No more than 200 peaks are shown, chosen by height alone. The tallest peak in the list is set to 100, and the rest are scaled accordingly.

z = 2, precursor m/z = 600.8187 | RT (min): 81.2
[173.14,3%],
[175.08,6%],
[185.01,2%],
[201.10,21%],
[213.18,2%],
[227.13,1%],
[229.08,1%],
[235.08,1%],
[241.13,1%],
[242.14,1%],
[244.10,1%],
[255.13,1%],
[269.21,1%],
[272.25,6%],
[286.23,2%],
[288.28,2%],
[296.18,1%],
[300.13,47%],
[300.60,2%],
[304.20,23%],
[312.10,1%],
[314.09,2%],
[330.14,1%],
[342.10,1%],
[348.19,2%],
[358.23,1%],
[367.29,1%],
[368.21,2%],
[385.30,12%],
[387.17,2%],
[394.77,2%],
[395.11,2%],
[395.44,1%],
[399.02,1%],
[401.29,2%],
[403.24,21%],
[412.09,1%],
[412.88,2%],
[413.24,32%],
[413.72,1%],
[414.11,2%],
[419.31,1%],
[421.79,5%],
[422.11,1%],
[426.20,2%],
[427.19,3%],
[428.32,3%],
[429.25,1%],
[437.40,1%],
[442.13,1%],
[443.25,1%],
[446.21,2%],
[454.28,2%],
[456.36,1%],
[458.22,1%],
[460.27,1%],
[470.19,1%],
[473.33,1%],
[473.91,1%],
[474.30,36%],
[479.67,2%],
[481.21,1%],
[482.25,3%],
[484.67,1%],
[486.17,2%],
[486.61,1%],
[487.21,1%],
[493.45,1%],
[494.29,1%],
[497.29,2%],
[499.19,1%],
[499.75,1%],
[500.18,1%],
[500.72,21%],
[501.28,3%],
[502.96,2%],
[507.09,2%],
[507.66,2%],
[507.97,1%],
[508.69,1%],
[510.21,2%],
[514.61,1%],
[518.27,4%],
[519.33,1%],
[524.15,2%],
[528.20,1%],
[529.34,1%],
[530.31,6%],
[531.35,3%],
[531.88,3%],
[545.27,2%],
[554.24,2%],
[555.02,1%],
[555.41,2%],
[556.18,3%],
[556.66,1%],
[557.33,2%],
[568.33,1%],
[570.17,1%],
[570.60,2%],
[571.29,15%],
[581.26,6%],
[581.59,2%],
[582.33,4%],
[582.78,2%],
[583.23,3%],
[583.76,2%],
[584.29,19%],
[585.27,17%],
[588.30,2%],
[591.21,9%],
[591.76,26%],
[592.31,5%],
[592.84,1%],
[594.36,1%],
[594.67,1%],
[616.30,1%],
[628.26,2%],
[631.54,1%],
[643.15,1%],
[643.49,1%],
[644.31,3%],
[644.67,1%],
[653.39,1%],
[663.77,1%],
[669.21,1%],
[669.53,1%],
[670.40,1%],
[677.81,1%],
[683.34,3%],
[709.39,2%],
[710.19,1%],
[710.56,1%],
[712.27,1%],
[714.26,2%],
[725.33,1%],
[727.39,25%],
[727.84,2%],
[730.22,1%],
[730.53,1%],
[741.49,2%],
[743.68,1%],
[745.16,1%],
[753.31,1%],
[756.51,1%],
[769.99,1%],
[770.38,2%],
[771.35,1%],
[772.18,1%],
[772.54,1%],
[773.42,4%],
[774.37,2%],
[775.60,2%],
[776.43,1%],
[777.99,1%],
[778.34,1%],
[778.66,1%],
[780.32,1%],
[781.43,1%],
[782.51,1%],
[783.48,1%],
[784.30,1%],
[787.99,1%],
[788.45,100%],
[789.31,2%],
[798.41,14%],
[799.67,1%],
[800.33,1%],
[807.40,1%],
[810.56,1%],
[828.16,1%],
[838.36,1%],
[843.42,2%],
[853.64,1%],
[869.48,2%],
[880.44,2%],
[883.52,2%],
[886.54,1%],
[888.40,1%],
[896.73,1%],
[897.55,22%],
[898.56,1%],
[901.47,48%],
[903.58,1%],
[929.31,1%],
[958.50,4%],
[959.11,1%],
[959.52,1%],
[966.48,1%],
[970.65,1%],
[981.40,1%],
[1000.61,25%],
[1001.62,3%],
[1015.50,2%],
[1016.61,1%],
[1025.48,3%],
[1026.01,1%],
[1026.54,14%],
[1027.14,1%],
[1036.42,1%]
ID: AEVLWQAVER (99%)
Share of listed intensity explained: 65%; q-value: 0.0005; Protein's organism: Prymnesium parvum; Stretches of unproven order: A1-E2, W5-Q6
Assigned peaks:
- 173.14: a2
- 175.08: y1
- 201.10: b2
- 272.25: a3
- 300.13: b3
- 304.20: y2
- 385.30: a4
- 394.77: y6 2+
- 403.24: y3
- 413.24: b4
- 474.30: y4
- 500.72: y8 2+
- 571.29: a5
- 581.26: b5-H2O
- 584.29: y5-H2O
- 591.76: precursor-H2O 2+
- 727.39: b6
- 788.45: y6
- 789.31: y6 M+1
- 798.41: b7
- 880.44: b8-NH3
- 897.55: b8
- 898.56: b8 M+1
- 901.47: y7
- 1000.61: y8
- 1001.62: y8 M+1
- 1026.54: b9

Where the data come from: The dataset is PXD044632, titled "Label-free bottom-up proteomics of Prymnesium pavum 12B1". Organism of origin: Prymnesium parvum. Cleavage enzyme: trypsin. The spectra come from Orbitrap Fusion, and fragmentation was by CID. MS2 resolution: low (0.5 m/z tolerance).